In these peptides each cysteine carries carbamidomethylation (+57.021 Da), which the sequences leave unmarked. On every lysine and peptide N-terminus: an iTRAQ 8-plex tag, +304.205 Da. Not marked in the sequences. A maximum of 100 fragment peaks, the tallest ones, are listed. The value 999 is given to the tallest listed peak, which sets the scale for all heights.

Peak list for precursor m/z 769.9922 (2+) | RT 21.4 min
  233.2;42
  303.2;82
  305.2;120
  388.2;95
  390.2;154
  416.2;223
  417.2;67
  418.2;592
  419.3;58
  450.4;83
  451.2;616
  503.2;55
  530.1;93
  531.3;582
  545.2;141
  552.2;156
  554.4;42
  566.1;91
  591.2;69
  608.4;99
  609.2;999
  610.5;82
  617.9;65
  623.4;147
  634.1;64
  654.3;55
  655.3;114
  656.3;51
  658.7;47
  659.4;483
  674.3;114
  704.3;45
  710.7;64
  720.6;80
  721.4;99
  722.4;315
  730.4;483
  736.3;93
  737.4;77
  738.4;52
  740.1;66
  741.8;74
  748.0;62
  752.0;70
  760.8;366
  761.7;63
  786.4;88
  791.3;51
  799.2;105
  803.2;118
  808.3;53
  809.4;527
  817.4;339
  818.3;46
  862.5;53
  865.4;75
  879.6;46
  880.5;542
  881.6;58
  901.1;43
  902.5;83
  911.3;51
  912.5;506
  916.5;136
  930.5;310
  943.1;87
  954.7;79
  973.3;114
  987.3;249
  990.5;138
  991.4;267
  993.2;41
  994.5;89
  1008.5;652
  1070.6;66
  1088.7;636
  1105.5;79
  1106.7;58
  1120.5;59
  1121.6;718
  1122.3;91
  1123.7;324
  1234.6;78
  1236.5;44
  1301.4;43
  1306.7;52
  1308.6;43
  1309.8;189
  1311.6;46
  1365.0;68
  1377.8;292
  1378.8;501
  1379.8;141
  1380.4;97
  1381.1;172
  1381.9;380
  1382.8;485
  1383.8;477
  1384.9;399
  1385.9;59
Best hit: LIQASIGTK
Match confidence: confident
Modifications: only the fixed ones | Error: +3.0 ppm | Matched intensity: 51% | Bonds covered: 8 of 8 | From protein: T-complex protein 1 subunit gamma (CCT3, P39077) | Protein positions: 154-162 | Residues the ladder does not order: none
Fragment assignments:
y1	451.2
y2	552.2
y3	609.2
y4	722.4
y5	809.4
y6	880.5
y7	1008.5
y8	1121.6
b1	418.2
b2	531.3
b3	659.4
b4	730.4
b5	817.4
b6	930.5
b8	1088.7
y3-18	591.2
y6-18	862.5
y7-18	990.5
y7-17	991.4
b8-18	1070.6
a1	390.2
a2	503.2
a6	902.5
precursor-18(2+)	760.8
b1 isotope	419.3
b5 isotope	818.3
y6 isotope	881.6

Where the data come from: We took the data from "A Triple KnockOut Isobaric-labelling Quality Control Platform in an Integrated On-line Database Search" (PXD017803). Sample organism: Saccharomyces cerevisiae. Protein digestion was performed with trypsin. The experiment used CID for fragmentation. Fragments were measured at unit resolution, so match them within 0.5 m/z.